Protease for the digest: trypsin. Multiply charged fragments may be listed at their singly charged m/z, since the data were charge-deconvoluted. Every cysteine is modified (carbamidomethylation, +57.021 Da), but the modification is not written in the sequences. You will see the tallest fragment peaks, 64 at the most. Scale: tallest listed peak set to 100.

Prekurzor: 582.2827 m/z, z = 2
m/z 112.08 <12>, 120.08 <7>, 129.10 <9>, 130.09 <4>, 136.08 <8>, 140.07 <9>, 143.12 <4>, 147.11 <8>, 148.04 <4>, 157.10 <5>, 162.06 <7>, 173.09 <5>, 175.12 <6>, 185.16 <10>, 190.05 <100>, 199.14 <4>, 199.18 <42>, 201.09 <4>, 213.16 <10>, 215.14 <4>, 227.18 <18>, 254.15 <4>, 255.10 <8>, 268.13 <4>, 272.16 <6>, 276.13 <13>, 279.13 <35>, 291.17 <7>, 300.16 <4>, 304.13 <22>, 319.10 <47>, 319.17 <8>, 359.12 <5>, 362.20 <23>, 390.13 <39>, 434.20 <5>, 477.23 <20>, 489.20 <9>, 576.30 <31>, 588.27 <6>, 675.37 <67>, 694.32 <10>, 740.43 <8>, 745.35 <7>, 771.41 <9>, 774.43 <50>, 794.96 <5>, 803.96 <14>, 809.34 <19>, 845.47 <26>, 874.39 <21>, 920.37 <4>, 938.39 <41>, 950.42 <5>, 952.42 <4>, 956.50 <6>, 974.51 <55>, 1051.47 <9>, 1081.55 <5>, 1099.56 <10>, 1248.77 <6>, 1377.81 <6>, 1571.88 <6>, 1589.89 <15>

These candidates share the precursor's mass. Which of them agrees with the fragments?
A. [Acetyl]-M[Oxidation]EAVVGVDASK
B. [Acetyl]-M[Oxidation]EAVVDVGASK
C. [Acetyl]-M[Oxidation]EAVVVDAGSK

C, peptide [Acetyl]-M[Oxidation]EAVVVDAGSK. b and y ions matched to peaks: 11 for A, 12 for B and 14 for C.

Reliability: confident
Matched peaks: y1-H2O+ at 129.10, y1-NH3+ at 130.09, y1+ at 147.11, a1+ at 162.06, int. EA-CO at 173.09, b1+ at 190.05, int. VV at 199.14, int. EA at 201.09, b2-CH4SO+ at 255.10, y3+ at 291.17, int. EAV at 300.16, b2+ at 319.10, y4+ at 362.20, b3+ at 390.13, y5+ at 477.23, b4+ at 489.20, y6+ at 576.30, b5+ at 588.27, y7+ at 675.37, y8+ at 774.43, y9+ at 845.47, y10-H2O+ at 956.50, y10+ at 974.51